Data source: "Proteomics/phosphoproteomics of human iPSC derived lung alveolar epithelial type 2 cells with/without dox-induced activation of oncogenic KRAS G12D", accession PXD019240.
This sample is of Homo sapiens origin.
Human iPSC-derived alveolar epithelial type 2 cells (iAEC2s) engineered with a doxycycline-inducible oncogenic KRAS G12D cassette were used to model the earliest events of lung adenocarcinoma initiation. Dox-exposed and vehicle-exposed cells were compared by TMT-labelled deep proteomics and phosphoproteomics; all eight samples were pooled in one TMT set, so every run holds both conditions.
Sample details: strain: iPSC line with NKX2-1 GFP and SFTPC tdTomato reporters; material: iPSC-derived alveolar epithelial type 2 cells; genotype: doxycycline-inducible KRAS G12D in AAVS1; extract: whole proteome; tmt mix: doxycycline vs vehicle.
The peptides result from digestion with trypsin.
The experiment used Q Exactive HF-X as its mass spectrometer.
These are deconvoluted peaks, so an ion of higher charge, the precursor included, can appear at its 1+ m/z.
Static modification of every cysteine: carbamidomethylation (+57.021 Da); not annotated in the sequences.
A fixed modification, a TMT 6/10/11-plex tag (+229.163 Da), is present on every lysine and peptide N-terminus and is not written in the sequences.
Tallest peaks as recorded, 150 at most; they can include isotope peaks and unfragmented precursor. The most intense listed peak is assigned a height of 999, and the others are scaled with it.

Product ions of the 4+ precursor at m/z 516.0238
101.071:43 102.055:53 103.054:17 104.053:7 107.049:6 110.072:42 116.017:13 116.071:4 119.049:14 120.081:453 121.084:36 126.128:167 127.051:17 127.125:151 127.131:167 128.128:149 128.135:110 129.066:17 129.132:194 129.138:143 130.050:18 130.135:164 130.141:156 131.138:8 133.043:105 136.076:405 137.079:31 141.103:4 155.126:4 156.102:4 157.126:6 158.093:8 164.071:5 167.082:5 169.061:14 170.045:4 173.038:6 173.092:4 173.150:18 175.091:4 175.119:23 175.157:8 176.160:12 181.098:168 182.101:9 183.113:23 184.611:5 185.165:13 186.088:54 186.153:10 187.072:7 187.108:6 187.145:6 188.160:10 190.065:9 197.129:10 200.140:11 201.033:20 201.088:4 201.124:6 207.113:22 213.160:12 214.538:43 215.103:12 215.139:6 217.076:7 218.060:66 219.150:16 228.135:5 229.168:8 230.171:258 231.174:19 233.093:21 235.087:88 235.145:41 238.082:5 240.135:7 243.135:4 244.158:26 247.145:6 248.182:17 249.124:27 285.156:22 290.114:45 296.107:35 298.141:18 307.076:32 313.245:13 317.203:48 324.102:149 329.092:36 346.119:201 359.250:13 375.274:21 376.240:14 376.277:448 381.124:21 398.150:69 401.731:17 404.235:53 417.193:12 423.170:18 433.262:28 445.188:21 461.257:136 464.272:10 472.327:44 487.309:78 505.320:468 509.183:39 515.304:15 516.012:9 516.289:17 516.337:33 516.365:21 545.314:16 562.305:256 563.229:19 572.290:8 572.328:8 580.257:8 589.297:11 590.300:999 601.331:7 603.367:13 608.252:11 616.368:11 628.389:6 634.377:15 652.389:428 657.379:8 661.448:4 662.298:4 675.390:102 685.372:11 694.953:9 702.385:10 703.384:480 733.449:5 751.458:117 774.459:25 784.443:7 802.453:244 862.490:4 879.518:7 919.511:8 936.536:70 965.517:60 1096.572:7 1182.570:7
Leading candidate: SSGEIVYCGQVFEK (firm)
Elemental formula: C86[13C]8H147N19[15N]2O28S | Theoretical neutral mass: 2060.0654 Da | Share of listed intensity explained: 85% | Backbone bonds with an ion: 13 of 13 | Measured neutral mass: 2060.066 Da | Order not shown by the fragments: none
What each peak is: 376.277 y1, 505.320 y2, 652.389 y3, 751.458 y4, 879.518 y5, 936.536 y6, 1096.572 y7, 317.203 b1, 404.235 b2, 461.257 b3, 590.300 b4, 703.384 b5, 802.453 b6, 965.517 b7, 1182.570 b9, 359.250 y1-NH3, 487.309 y2-H2O, 244.158 y2-H2O^2+, 634.377 y3-H2O, 733.449 y4-H2O, 862.490 y5-NH3, 919.511 y6-NH3, 572.290 b4-H2O, 685.372 b5-H2O, 784.443 b6-H2O, 376.240 a2, 433.262 a3, 562.305 a4, 675.390 a5, 774.459 a6, 158.093 internal GQ-CO, 169.061 internal GE-H2O, 185.165 internal IV-CO, 186.088 internal GQ, 187.072 internal GE, 190.065 internal CG-CO, 200.140 internal QV-CO, 213.160 internal IV, 215.139 internal EI-CO, 218.060 internal CG, 219.150 internal VF-CO, 228.135 internal QV, 243.135 internal EI, 247.145 internal VF, 285.156 internal GQV, 296.107 internal YC-CO, 324.102 internal YC, 346.119 internal CGQ, 381.124 internal YCG, 423.170 internal VYC, 445.188 internal CGQV, 509.183 internal YCGQ, 101.071 imm Q, 102.055 imm E, 120.081 imm F, 133.043 imm C(cam), 136.076 imm Y, 230.171 whole tag, 126.128 tag reporter, 127.125 tag reporter, 127.131 tag reporter, 128.128 tag reporter, 128.135 tag reporter, 129.132 tag reporter, 129.138 tag reporter, 130.135 tag reporter, 130.141 tag reporter, 131.138 tag reporter, 121.084 imm F 13C, 137.079 imm Y 13C, 231.174 whole tag 13C